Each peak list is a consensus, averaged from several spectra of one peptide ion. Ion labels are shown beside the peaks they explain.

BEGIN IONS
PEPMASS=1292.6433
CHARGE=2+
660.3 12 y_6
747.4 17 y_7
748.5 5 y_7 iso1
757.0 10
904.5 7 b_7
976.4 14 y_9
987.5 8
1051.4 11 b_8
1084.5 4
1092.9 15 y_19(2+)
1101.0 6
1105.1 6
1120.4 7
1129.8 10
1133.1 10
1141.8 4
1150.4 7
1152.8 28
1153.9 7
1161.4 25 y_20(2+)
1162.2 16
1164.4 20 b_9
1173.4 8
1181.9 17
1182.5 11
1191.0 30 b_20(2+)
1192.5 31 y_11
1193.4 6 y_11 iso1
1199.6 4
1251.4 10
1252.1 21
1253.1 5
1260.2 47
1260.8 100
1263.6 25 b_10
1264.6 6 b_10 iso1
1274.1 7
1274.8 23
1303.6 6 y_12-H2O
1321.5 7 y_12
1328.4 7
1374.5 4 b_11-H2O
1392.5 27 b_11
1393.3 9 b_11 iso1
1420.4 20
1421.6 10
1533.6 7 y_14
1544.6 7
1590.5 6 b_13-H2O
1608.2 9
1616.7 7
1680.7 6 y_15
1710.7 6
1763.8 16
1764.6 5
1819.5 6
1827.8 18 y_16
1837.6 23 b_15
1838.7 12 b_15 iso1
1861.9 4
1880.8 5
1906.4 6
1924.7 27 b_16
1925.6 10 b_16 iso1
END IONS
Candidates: {"FDHPFIFM[+15.9949]IVESETQSPLFVGK": "confident, 99%"}
Mods: oxidation on M8; Theoretical neutral mass: 2583.2719 Da; Backbone bonds with an ion: 12 of 21; Protein's organism: Rattus norvegicus; Residues whose order the peaks leave open: F1-D2, P4-I6, S12-E13, T14-Q15, P17-V20, G21-K22

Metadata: Organism(s): Rattus norvegicus. For these spectra the fragmentation method was CID. Expect fragment mass errors of up to 0.5 m/z.